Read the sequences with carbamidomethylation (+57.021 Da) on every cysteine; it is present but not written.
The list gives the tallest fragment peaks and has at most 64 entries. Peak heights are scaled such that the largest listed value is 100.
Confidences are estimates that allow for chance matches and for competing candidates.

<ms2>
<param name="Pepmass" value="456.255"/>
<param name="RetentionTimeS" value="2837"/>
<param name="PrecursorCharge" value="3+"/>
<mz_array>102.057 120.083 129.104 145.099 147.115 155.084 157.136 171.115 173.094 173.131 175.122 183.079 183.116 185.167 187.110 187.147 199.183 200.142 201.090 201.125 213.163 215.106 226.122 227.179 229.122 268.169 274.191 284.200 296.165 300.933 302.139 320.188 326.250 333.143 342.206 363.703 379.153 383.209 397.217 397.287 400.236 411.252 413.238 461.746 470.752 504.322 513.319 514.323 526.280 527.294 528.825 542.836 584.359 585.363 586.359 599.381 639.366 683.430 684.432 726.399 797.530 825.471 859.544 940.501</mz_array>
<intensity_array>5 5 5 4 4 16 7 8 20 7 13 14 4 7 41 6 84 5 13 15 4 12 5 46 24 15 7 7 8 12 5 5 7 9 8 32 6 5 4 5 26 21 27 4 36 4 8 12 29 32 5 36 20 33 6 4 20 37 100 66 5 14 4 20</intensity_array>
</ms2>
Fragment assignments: 726.40 [y_6+]; 470.75 [y_8++]; 527.29 [y_9++]; 363.70 [y_6++]; 526.28 [y_4+]; 413.24 [y_7++]; 411.25 [y_3+]; 173.09 [a_2+]; 940.50 [y_8+]; 639.37 [y_5+]; 183.08 [b_2-H2O+]; 825.47 [y_7+]; 201.09 [b_2+]; 175.12 [y_1+]; 342.21 [internal ILD]; 296.17 [b_3-H2O+]; 274.19 [y_2+]; 320.19 [y_5++]; 302.14 [internal DVS]; 102.06 [a_1+]; 461.75 [y_8-H2O++]
Suggested sequence: EAILDVSIDHVR (0.99)
Mods: none; Elemental formula: C59H99N17O20; Monoisotopic mass: 1365.7252 Da; Matched intensity: 37%; Cleavages seen: 10 of 11; Measured neutral mass: 1365.743 Da; Order not shown by the fragments: E1-A2
Probably co-isolated: IIVALPGAR/2 at m/z 455.30, with 227.18 [b_2+]; 326.25 [b_3+]; 397.29 [b_4+]; 400.24 [y_4+]; 513.32 [y_5+]; 584.36 [y_6+]; 683.43 [y_7+]

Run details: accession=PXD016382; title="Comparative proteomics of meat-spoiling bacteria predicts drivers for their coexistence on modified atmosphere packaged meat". Conditions of this sample: material: bacterial cells; medium: meat simulation medium; time: exponential growth phase. Proteolysis was carried out with trypsin. The instrument was Q Exactive HF-X, and the fragmentation method was HCD.